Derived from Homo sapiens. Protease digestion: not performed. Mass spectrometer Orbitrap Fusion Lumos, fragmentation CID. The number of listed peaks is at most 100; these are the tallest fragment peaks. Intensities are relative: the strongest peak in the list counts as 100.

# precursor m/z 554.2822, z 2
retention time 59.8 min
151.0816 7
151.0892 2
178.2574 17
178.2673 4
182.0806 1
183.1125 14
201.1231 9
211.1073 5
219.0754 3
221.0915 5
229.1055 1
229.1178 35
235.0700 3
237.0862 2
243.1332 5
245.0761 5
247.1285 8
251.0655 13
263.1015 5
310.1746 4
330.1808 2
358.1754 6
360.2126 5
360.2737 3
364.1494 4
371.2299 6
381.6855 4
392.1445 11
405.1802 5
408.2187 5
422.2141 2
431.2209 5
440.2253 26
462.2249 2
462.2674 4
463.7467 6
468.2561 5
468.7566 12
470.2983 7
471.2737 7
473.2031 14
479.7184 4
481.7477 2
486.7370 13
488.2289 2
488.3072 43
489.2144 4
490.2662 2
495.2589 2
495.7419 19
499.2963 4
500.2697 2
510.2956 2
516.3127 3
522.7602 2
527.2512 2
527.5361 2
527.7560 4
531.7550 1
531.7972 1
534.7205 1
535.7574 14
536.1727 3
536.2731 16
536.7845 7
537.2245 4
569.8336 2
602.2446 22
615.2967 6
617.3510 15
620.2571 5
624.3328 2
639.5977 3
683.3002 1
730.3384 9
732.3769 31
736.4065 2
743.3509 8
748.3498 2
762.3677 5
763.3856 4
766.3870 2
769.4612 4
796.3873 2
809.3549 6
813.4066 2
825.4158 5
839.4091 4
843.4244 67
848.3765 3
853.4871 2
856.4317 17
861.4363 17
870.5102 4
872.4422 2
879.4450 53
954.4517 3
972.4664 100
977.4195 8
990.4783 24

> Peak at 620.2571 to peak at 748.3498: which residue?
The match is lysine (K): gap 128.0927, residue mass 128.0950.

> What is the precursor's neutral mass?
1106.550 Da, which is the difference m/z − 1.00728 multiplied by 2.

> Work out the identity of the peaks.
201.1231 is a2 | 211.1073 is b2-H2O | 229.1178 is b2 | 243.1332 is internal IE | 245.0761 is internal DE | 247.1285 is y2 | 263.1015 is internal FD | 358.1754 is b3-H2O | 360.2126 is y3 | 371.2299 is internal EKI | 392.1445 is internal FDE | 422.2141 is b7-H2O++ | 431.2209 is b7++ | 440.2253 is y7++ | 470.2983 is y4-H2O | 473.2031 is b4-H2O | 486.7370 is b8-H2O++ | 488.3072 is y4 | 495.7419 is b8++ | 500.2697 is internal EKIE | 602.2446 is b5-H2O | 617.3510 is y5 | 620.2571 is b5 | 730.3384 is b6-H2O | 732.3769 is y6 | 748.3498 is b6 | 843.4244 is b7-H2O | 861.4363 is b7 | 879.4450 is y7 | 972.4664 is b8-H2O | 990.4783 is b8

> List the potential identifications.
EVFDEKIEV
Confidence: 0.99
Runners-up: none close

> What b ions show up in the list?
b2, b5, b6, b7 and b8.

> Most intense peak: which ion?
The ion b8-H2O accounts for m/z 972.4664: the first 8 residues (EVFDEKIE), charge 1+ after loss of water.

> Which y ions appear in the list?
y2, y3, y4, y5, y6 and y7.

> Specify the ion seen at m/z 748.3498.
The peak at m/z 748.3498 comes from b6, that is, the first 6 residues (EVFDEK), charge 1+.